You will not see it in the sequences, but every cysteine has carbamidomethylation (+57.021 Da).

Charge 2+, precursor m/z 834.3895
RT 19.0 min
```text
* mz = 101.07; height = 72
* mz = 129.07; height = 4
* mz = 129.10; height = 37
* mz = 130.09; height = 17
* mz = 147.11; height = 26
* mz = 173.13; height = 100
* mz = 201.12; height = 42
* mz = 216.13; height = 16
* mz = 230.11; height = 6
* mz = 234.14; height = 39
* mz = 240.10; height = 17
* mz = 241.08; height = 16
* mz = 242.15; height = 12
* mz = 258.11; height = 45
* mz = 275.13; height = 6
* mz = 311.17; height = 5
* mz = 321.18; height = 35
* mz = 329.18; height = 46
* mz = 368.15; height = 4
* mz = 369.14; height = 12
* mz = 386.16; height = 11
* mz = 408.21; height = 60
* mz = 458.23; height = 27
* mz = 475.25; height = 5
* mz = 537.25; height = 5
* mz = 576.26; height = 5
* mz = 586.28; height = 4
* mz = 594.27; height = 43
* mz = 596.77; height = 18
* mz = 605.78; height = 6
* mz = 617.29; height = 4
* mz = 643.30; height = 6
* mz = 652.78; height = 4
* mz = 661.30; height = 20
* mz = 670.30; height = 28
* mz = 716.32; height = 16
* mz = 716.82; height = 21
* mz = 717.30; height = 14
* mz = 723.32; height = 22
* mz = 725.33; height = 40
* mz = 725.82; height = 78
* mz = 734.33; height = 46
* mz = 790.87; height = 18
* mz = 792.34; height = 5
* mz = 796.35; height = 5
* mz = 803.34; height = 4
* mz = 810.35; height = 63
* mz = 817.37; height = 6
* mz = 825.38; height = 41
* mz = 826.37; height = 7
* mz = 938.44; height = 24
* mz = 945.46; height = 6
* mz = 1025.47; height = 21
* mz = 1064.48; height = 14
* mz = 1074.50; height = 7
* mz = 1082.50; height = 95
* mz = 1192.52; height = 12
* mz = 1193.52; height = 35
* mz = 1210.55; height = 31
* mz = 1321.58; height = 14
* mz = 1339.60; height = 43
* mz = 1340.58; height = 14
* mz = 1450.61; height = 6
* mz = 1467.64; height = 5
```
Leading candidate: SLQEQGSKSEGESSSK
Probability correct: 0.99
Next best: none found
Modifications: none
Theoretical neutral mass: 1666.7646 Da
Matched intensity: 90%
Cleavages seen: 15 of 15
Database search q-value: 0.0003
Protein match: Protein Hook homolog 1 (HOOK1, Q9UJC3)
Protein positions: 530-545
Organism: Homo sapiens
Ion assignments:
```text
* mz = 101.07; height = 72; annotation = imm Q
* mz = 129.07; height = 4; annotation = none
* mz = 129.10; height = 37; annotation = y1-H2O
* mz = 130.09; height = 17; annotation = y1-NH3
* mz = 147.11; height = 26; annotation = y1
* mz = 173.13; height = 100; annotation = a2
* mz = 201.12; height = 42; annotation = b2
* mz = 216.13; height = 16; annotation = y2-H2O
* mz = 230.11; height = 6; annotation = int QE-CO
* mz = 234.14; height = 39; annotation = y2
* mz = 240.10; height = 17; annotation = int QE-H2O
* mz = 241.08; height = 16; annotation = none
* mz = 242.15; height = 12; annotation = int LQ
* mz = 258.11; height = 45; annotation = int QE
* mz = 275.13; height = 6; annotation = none
* mz = 311.17; height = 5; annotation = b3-H2O
* mz = 321.18; height = 35; annotation = y3
* mz = 329.18; height = 46; annotation = b3
* mz = 368.15; height = 4; annotation = int QEQ-H2O
* mz = 369.14; height = 12; annotation = none
* mz = 386.16; height = 11; annotation = int QEQ
* mz = 408.21; height = 60; annotation = y4
* mz = 458.23; height = 27; annotation = b4
* mz = 475.25; height = 5; annotation = none
* mz = 537.25; height = 5; annotation = y5
* mz = 576.26; height = 5; annotation = y6-H2O
* mz = 586.28; height = 4; annotation = b5
* mz = 594.27; height = 43; annotation = y6
* mz = 596.77; height = 18; annotation = y12-H2O(2+)
* mz = 605.78; height = 6; annotation = y12(2+)
* mz = 617.29; height = 4; annotation = none
* mz = 643.30; height = 6; annotation = b6
* mz = 652.78; height = 4; annotation = none
* mz = 661.30; height = 20; annotation = y13-H2O(2+)
* mz = 670.30; height = 28; annotation = y13(2+)
* mz = 716.32; height = 16; annotation = none
* mz = 716.82; height = 21; annotation = none
* mz = 717.30; height = 14; annotation = none
* mz = 723.32; height = 22; annotation = y7
* mz = 725.33; height = 40; annotation = y14-H2O(2+)
* mz = 725.82; height = 78; annotation = y14-NH3(2+)
* mz = 734.33; height = 46; annotation = y14(2+)
* mz = 790.87; height = 18; annotation = y15(2+)
* mz = 792.34; height = 5; annotation = y8-H2O
* mz = 796.35; height = 5; annotation = none
* mz = 803.34; height = 4; annotation = none
* mz = 810.35; height = 63; annotation = y8
* mz = 817.37; height = 6; annotation = none
* mz = 825.38; height = 41; annotation = prec-H2O(2+)
* mz = 826.37; height = 7; annotation = none
* mz = 938.44; height = 24; annotation = y9
* mz = 945.46; height = 6; annotation = b9
* mz = 1025.47; height = 21; annotation = y10
* mz = 1064.48; height = 14; annotation = y11-H2O
* mz = 1074.50; height = 7; annotation = b10
* mz = 1082.50; height = 95; annotation = y11
* mz = 1192.52; height = 12; annotation = none
* mz = 1193.52; height = 35; annotation = y12-NH3
* mz = 1210.55; height = 31; annotation = y12
* mz = 1321.58; height = 14; annotation = y13-H2O
* mz = 1339.60; height = 43; annotation = y13
* mz = 1340.58; height = 14; annotation = none
* mz = 1450.61; height = 6; annotation = y14-NH3
* mz = 1467.64; height = 5; annotation = y14
```

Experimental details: The sample was obtained from Homo sapiens. Experimental condition: run type: fraction series; material: kidney cortex biopsy, pooled; fraction: gel slice 08. Protein cleavage by trypsin. The spectra were recorded on Q Exactive HF.